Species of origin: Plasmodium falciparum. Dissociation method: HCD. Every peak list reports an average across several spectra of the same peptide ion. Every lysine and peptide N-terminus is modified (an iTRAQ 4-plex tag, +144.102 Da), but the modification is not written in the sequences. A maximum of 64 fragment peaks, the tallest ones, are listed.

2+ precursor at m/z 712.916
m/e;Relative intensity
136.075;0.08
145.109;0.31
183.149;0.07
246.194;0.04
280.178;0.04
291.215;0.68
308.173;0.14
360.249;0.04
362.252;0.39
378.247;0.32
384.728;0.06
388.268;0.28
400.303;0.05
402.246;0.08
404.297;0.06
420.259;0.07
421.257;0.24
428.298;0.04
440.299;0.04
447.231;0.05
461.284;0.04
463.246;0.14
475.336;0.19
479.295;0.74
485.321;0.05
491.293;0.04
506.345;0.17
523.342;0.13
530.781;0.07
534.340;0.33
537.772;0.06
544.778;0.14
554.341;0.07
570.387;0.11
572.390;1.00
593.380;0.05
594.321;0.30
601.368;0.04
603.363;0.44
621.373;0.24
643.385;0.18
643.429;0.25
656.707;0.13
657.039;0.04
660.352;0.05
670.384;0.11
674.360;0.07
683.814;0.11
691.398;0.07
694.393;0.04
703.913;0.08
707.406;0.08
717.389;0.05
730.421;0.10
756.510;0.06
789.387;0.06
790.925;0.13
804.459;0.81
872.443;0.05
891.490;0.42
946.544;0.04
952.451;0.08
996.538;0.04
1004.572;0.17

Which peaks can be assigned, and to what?
291.215 [y1 +K]; 378.247 [y2 +S]; 479.295 [y3 +T]; 594.321 [y4 +D]; 707.406 [y5 +I]; 804.459 [y6 +P]; 891.490 [y7 +S]; 1004.572 [y8 +L]; 308.173 [b1 +Y]; 421.257 [b2 +L]; 534.340 [b3 +L]; 621.373 [b4 +S]; 946.544 [b7 +PID]; 461.284 [y3-H2O]; 603.363 [b4-H2O]; 280.178 [a1]; 506.345 [a3]; 593.380 [a4]; 703.913 [parent-H2O++]; 136.075 [imm. Y]; 145.109 [whole tag]

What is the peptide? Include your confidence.
YLLSPIDTSK, confident, 99%